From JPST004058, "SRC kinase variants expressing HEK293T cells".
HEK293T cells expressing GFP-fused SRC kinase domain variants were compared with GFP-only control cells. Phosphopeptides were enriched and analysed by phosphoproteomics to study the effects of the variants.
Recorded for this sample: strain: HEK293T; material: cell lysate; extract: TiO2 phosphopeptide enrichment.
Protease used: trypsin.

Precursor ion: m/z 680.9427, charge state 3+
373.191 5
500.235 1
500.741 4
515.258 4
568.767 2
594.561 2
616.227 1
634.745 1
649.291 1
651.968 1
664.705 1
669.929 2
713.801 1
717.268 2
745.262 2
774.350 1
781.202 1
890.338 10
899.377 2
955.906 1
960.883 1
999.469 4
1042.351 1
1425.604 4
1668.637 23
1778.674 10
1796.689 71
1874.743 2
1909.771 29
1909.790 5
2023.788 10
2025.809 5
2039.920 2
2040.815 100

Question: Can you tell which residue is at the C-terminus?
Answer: Arginine (R)

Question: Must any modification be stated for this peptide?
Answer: Yes, report phosphorylation on Y4, carbamidomethylation on C6 and carbamidomethylation on C11.

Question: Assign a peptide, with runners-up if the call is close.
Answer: MLQY[+79.9663]EC[+57.0215]HPQVC[+57.0215]PAGDR
Conf.: 99%

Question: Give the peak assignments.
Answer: 373.191: b3+; 500.235: y9++; 515.258: y5+; 568.767: y10++; 717.268: a5+; 745.262: b5+; 774.350: y7+; 890.338: y14-NH3++; 999.469: y9+; 1042.351: b7+; 1425.604: y12+; 1668.637: y13+; 1778.674: y14-H2O+; 1796.689: y14+; 1909.771: y15+; 2040.815: precursor+

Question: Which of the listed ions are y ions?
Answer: y5, y7, y9, y10, y12, y13, y14 and y15.

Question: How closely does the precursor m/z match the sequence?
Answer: The error is +0.5 ppm relative to the theoretical m/z of 680.9424.